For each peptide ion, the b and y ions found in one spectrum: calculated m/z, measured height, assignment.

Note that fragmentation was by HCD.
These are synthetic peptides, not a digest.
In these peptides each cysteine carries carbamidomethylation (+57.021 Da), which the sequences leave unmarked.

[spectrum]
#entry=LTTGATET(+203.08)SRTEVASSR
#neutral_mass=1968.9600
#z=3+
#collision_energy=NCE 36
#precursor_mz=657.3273
175.119:130 (y1)
215.139:160 (b2)
262.151:20 (y2)
349.183:40 (y3)
420.220:70 (y4)
453.244:10 (y8^2)
496.760:10 (y9^2)
519.289:120 (y5)
648.331:40 (y6)
648.823:100 (y10^2)
713.344:100 (y11^2)
726.347:200 (b12^2)
749.379:70 (y7)
763.868:290 (y12^2)
799.387:150 (y13^2)
827.898:659 (y14^2)
878.421:999 (y15^2)
928.945:280 (y16^2)

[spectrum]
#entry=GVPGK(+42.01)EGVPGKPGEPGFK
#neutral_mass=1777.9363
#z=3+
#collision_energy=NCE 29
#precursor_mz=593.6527
147.113:74 (y1)
157.097:148 (b2)
366.190:333 (y7^2)
430.237:37 (y8^2)
448.255:333 (y4)
507.274:518 (y10^2)
585.319:74 (y12^2)
610.320:666 (b6)
634.320:37 (y6)
649.841:111 (y13^2)
731.372:999 (y7)
734.893:74 (y14^2)
763.404:222 (y15^2)
811.930:962 (y16^2)
916.489:74 (y9)
1013.541:407 (y10)

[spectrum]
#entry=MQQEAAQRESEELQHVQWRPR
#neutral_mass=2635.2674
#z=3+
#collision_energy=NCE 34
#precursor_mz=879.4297
175.119:571 (y1)
260.106:999 (b2)
272.172:856 (y2)
388.165:428 (b3)
421.243:143 (y6^2)
428.273:143 (y3)
489.773:714 (y7^2)
553.802:285 (y8^2)
610.344:856 (y9^2)
614.352:143 (y4)
674.865:571 (y10^2)
709.304:285 (b12^2)
739.387:143 (y11^2)
742.411:856 (y5)
782.903:285 (y12^2)
841.479:714 (y6)
847.424:714 (y13^2)
898.405:428 (b15^2)
947.939:285 (b16^2)
978.538:285 (y7)
1011.969:285 (b17^2)
1060.541:143 (y17^2)
1183.059:285 (b19^2)
1189.091:428 (y19^2)
1288.559:428 (b11)
1417.601:714 (b12)
1530.685:285 (b13)
1658.744:571 (b14)

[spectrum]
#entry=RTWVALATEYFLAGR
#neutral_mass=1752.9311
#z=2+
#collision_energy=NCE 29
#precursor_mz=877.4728
175.119:531 (y1)
232.140:125 (y2)
303.178:125 (y3)
543.304:156 (b4)
596.311:250 (b10^2)
614.341:187 (b5)
669.846:219 (b11^2)
726.393:999 (y6)
727.425:187 (b6)
798.462:156 (b7)
956.484:187 (y8)
1027.521:281 (y9)
1028.552:656 (b9)
1140.605:250 (y10)
1191.616:343 (b10)
1211.642:312 (y11)
1310.710:187 (y12)
1338.684:250 (b11)
1451.768:187 (b12)
1496.790:187 (y13)
1579.827:343 (b14)
1597.837:531 (y14)

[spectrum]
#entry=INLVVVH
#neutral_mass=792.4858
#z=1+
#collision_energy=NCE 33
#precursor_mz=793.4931
156.077:859 (y1)
228.134:759 (b2)
255.145:539 (y2)
341.218:999 (b3)
354.214:330 (y3)
440.287:839 (b4)
453.282:110 (y4)
539.355:400 (b5)
566.366:70 (y5)
638.424:90 (b6)

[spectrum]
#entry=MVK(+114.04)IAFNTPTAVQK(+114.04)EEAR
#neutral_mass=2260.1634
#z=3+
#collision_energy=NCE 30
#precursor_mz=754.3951
175.119:130 (y1)
188.103:30 (y3^2)
231.116:180 (b2)
246.156:210 (y2)
373.693:20 (y5^2)
375.199:100 (y3)
437.723:60 (y6^2)
459.747:20 (b7^2)
473.254:470 (b3)
487.257:100 (y7^2)
504.241:300 (y4)
510.271:80 (b8^2)
522.775:60 (y8^2)
558.797:20 (b9^2)
573.299:40 (y9^2)
586.338:150 (b4)
621.826:919 (y10^2)
657.375:130 (b5)
672.349:210 (y11^2)
729.371:50 (y12^2)
746.379:490 (y5)
802.905:80 (y13^2)
804.444:110 (b6)
838.424:150 (y14^2)
874.438:759 (y6)
894.966:60 (y15^2)
918.487:90 (b7)
973.506:509 (y7)
1016.035:100 (y16^2)
1019.534:160 (b8)
1044.543:390 (y8)
1145.591:290 (y9)
1242.644:999 (y10)
1288.672:30 (b11)
1343.691:80 (y11)
1457.734:40 (y12)
1604.803:30 (y13)
1675.840:20 (y14)

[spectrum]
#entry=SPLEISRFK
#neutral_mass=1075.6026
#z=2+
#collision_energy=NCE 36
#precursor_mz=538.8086
147.113:70 (y1)
185.092:370 (b2)
294.181:30 (y2)
298.176:180 (b3)
427.219:190 (b4)
446.766:70 (y7^2)
450.282:50 (y3)
495.293:330 (y8^2)
537.314:400 (y4)
540.303:20 (b5)
650.398:669 (y5)
779.441:999 (y6)
783.436:50 (b7)
892.525:779 (y7)
989.578:20 (y8)